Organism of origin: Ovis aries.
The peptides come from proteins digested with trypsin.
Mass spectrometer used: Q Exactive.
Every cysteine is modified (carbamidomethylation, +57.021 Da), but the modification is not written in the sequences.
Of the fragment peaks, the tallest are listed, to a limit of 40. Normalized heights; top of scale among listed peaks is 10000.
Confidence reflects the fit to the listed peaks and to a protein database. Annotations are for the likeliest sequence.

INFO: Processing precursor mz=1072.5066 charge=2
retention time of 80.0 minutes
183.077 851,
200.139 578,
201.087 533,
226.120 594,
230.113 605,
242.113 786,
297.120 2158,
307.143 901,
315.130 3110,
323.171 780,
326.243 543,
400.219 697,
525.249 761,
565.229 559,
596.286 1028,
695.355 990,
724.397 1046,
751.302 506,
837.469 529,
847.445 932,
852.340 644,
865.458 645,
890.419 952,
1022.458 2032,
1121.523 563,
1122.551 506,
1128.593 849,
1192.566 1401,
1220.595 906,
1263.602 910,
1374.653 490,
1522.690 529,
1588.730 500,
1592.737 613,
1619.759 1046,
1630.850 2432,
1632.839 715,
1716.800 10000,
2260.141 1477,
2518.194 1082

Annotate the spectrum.
y_16 1716.800, b_3 315.130, b_3-H2O 297.120, y_8 1022.458, y_10 1192.566, y_15 1619.759, y_11 1263.602, y_2 307.143, b_2-H2O 183.077, int. PPGA 323.171, int. PPGAMA 525.249, y_6 852.340, int. PGA 226.120, y_9 1121.523, y_4 565.229, b_2 201.087, y_14 1522.690, b_12 1122.551, y_5 751.302

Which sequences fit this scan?
EANIPPGAMAAVGLTWEECK
Chance of being right: 0.99
Other candidates: -